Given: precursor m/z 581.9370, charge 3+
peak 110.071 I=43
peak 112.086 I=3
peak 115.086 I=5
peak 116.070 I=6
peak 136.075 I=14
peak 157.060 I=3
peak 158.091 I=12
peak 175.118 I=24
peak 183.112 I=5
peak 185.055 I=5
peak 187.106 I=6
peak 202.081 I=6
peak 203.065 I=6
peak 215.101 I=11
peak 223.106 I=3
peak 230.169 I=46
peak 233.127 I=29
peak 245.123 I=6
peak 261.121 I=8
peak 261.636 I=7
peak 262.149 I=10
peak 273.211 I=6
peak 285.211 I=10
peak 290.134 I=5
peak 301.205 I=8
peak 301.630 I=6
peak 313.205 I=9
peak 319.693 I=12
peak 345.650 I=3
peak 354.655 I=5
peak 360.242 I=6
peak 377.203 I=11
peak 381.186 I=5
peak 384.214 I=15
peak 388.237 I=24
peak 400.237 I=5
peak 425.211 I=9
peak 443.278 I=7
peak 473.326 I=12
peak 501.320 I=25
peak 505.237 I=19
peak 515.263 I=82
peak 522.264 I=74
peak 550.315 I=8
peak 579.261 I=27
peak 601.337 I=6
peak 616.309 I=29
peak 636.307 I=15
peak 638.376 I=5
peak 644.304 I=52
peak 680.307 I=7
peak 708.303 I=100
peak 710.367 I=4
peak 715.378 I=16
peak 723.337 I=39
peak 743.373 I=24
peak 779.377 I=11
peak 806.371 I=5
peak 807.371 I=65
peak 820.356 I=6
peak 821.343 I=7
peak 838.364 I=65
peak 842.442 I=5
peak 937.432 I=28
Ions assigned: R-NH3 immonium 112.086, Y immonium 136.075, y1-NH3 158.091, y1 175.118, internal SD-H2O 185.055, internal VD-CO 187.106, internal SN 202.081, internal SD 203.065, internal VD 215.101, cleaved tag 230.169, internal PY-CO 233.127, y2-NH3 245.123, internal PY 261.121, y4 2+ 261.636, y2 262.149, b1 377.203, b2-CH4SO 400.237, y3 425.211, y4-NH3 505.237, b3-CH4SO 515.263, y4 522.264, b3 579.261, y5 636.307, b4-CH4SO 644.304, a4 680.307, b4 708.303, y6 723.337, b5-CH4SO 743.373, a5 779.377, b5 807.371, y7-H2O 820.356, y7-NH3 821.343, y7 838.364, b6-CH4SO 842.442, y8 937.432
Peptide call: [TMT6plex]-M[Oxidation]SDEVVDSNPYSR (prob. 99%)
PTMs: a TMT 6/10/11-plex tag on the N-terminus and oxidation on M1 | Calculated mass: 1742.7984 Da | Error: -5.3 ppm | Backbone bonds with an ion: 11 of 12 | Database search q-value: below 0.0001 | Stretches of unproven order: S2-D3

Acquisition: The study's record names Mus musculus and Rattus norvegicus. enzyme=trypsin. Analysis was carried out on Q Exactive HF.